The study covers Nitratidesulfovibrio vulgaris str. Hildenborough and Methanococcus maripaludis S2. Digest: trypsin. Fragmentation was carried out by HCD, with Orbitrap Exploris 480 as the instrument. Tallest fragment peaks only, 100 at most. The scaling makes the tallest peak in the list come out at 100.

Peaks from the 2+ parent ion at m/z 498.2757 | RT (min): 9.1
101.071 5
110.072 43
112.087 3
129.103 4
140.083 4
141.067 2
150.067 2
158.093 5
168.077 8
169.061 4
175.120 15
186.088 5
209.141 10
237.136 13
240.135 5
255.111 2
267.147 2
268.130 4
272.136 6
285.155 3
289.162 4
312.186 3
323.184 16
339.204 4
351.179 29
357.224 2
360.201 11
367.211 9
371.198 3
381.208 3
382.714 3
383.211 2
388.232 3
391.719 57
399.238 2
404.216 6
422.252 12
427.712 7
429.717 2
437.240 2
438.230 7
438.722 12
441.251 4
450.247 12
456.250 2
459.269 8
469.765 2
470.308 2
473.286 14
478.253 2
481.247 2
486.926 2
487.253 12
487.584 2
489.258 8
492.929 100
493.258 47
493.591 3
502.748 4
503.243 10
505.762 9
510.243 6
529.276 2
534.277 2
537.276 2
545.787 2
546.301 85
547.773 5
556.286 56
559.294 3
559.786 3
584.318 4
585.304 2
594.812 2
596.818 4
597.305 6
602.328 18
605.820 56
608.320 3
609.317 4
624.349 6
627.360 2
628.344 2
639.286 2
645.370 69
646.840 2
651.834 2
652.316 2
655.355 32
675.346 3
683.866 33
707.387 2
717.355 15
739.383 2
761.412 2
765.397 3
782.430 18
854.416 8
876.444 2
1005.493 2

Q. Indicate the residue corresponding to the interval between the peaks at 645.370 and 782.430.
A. The separation is 137.060, consistent with histidine (H) at residue mass 137.059.

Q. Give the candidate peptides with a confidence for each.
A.
#1 GGVHVSAVNR (secure, 99%)

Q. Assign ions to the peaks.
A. 546.301 -> y5+; 645.370 -> y6+; 391.719 -> y7++; 110.072 -> H immonium; 351.179 -> b4+; 782.430 -> y7+; 323.184 -> a4+; 175.120 -> y1+; 422.252 -> a5+; 450.247 -> b5+; 459.269 -> y4+; 272.136 -> y2-NH3+; 158.093 -> y1-NH3+; 289.162 -> y2+; 441.251 -> y8++; 608.320 -> b7+; 112.087 -> R-NH3 immonium; 765.397 -> y7-NH3+; 382.714 -> y7-H2O++; 388.232 -> y3+; 537.276 -> b6+; 469.765 -> y9++; 707.387 -> b8+; 529.276 -> y5-NH3+; 628.344 -> y6-NH3+; 627.360 -> y6-H2O+
Apparently also in the isolation window: QGVVTRHDELANR/3 at m/z 498.93, with 186.088 -> b2+; 285.155 -> b3+; 360.201 -> y3+; 473.286 -> y4+; 602.328 -> y5+; 717.355 -> y6+; 854.416 -> y7+